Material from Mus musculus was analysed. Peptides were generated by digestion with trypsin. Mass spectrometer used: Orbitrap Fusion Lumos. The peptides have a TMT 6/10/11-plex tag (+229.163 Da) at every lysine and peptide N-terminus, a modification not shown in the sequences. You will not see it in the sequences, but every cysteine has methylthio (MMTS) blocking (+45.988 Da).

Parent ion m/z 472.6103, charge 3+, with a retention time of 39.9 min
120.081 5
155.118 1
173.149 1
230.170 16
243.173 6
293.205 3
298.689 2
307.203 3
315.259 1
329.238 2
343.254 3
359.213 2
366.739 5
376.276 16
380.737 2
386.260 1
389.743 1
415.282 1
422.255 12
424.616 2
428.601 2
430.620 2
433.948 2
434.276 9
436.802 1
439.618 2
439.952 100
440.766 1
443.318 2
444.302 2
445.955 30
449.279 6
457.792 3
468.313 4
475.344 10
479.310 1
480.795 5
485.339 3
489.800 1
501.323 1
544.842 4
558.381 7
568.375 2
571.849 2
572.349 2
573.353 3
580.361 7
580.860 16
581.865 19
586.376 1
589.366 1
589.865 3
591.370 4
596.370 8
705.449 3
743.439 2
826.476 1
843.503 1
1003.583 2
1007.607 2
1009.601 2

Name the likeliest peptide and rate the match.
1. VRQFT[Phospho]VK 99%

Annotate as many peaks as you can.
376.276: y1, 475.344: y2, 329.238: b1, 485.339: b2, 243.173: b2 2+, 307.203: b3 2+, 380.737: b4 2+, 558.381: y3-H3PO4, 705.449: y4-H3PO4, 468.313: b2-NH3, 596.370: b3-NH3, 298.689: b3-NH3 2+, 743.439: b4-NH3, 843.503: b5-H3PO4, 422.255: b5-H3PO4 2+, 439.952: p-H3PO4 3+, 120.081: imm F, 230.170: cleaved tag

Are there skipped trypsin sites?
n = 1; after R2.

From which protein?
Titin (Ttn, A2ASS6), residues 16847 to 16853.